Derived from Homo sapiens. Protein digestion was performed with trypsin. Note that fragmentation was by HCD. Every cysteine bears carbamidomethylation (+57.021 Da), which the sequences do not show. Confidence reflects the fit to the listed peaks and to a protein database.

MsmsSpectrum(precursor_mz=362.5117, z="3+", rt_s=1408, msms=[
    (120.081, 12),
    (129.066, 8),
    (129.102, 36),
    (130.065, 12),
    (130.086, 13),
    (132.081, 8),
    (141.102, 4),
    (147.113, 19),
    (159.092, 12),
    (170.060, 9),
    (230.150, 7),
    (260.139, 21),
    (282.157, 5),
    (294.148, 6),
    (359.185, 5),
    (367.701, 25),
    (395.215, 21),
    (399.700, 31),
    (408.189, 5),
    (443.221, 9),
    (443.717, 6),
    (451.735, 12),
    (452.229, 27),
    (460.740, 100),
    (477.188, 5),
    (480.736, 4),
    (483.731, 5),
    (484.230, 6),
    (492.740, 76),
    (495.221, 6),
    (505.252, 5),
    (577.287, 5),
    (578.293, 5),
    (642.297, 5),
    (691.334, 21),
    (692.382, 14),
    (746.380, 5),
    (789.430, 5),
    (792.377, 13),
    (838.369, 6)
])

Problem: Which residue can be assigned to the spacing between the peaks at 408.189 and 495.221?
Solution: The match is serine (S): gap 87.032, residue mass 87.032.

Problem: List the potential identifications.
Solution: TWRFSNM[Oxidation]K, almost certain, 99%

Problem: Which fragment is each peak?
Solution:
| m/z | ion |
|---|---|
| 120.081 | F immonium |
| 129.102 | y1-H2O+ |
| 130.086 | y1-NH3+ |
| 147.113 | y1+ |
| 159.092 | W immonium |
| 230.150 | y2-CH4SO+ |
| 260.139 | a2+ |
| 294.148 | y2+ |
| 367.701 | y6-CH4SO++ |
| 399.700 | y6++ |
| 408.189 | y3+ |
| 460.740 | y7-CH4SO++ |
| 483.731 | y7-H2O++ |
| 484.230 | y7-NH3++ |
| 492.740 | y7++ |
| 495.221 | y4+ |
| 505.252 | internal RFSN |
| 577.287 | internal WRFS |
| 578.293 | y5-CH4SO+ |
| 642.297 | y5+ |
| 792.377 | b6+ |

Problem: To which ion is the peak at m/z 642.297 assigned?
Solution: m/z 642.297 = y5+; the last 5 residues (FSNMK), charge 1+.

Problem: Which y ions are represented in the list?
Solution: y1, y2, y3, y4, y5, y6 and y7.

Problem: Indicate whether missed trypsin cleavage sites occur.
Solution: 1 left uncut: after R3.